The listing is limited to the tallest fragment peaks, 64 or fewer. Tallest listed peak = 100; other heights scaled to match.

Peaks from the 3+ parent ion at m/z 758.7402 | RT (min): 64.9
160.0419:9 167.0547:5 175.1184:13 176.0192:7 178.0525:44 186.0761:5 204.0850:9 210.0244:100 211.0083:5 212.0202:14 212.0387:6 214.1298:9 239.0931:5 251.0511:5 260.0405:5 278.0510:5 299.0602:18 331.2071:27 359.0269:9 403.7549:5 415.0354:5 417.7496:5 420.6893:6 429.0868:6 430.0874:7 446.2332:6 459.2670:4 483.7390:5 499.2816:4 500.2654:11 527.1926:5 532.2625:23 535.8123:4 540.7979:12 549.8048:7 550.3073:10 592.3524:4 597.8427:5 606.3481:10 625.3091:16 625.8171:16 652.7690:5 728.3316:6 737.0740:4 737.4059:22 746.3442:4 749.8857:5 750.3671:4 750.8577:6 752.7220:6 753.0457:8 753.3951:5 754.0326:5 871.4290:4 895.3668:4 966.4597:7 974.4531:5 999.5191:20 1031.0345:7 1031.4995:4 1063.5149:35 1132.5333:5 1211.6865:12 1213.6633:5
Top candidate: GRPKAPQVYTIPPPKEQM[+15.9949]AK, carrying a sodium ion in place of a proton (+21.982 Da) at an undetermined site, probability 0.40
Precursor neutral mass: 2273.199 Da
Interpreted peaks: 214.1298 (b2); 417.7496 (b8^2+); 483.7390 (y8^2+); 499.2816 (b9^2+); 500.2654 (y9-CH4SO^2+); 532.2625 (y9^2+); 540.7979 (b10-H2O^2+); 549.8048 (b10^2+); 550.3073 (b10^2+ isotope); 597.8427 (b11-NH3^2+); 606.3481 (b11^2+); 737.4059 (parent-CH4SO^3+); 752.7220 (parent-H2O^3+); 966.4597 (y8); 999.5191 (y9-CH4SO); 1031.0345 (y18^2+); 1063.5149 (y9); 1211.6865 (b11)

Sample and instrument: Species listed for the study: Homo sapiens and Mus musculus. Digestion: trypsin. What were the spectra measured on? Q Exactive.